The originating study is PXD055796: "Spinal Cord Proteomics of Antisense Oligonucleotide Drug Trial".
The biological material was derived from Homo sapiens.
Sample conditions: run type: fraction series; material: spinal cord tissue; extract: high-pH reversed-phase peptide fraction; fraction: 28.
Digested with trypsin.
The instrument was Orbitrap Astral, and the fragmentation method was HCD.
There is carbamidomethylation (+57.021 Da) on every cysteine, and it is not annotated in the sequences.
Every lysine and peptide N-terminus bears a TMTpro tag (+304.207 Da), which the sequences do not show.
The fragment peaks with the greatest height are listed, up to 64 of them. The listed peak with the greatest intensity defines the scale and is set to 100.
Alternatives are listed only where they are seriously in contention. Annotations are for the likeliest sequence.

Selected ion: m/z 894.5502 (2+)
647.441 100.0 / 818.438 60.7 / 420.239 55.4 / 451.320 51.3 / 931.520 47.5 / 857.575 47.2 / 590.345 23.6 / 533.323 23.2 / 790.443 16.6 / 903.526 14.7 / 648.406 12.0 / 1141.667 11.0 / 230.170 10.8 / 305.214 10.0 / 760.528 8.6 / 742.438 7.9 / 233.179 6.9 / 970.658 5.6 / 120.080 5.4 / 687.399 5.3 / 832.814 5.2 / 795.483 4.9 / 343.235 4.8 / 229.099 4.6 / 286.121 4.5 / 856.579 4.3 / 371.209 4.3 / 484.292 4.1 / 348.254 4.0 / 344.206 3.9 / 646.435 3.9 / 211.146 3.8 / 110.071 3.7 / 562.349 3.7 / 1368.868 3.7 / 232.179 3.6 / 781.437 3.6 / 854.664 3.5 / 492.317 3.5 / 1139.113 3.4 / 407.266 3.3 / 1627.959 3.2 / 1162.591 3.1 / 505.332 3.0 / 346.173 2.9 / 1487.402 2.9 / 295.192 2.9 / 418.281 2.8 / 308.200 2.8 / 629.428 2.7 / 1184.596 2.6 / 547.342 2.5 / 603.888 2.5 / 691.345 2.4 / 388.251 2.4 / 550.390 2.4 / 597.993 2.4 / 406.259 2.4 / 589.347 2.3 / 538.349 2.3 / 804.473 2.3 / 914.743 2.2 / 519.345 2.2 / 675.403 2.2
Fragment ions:
211.15 → internal IP
229.10 → internal PM
286.12 → internal GPM
305.21 → cleaved tag
407.27 → internal PLPV
420.24 → b1
451.32 → y1
505.33 → a2
533.32 → b2
550.39 → y2
562.35 → a3
590.35 → b3
629.43 → y3-H2O
647.44 → y3
687.40 → b4
760.53 → y4
790.44 → a5
818.44 → b5
857.58 → y5
903.53 → a6
931.52 → b6
970.66 → y6
1141.67 → b8
1368.87 → y10
Peptide call: DLGPMIPLPVK
Confidence: high
Alternative assignments: none in contention
Formula: C71[13C]14H144N14[15N]4O20S
Mass error: -1.0 ppm
Intensity explained: 77%
Backbone bonds with an ion: 10 of 10
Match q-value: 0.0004
From protein: Microtubule-associated protein 6 (MAP6, Q96JE9)
Residues the ladder does not order: none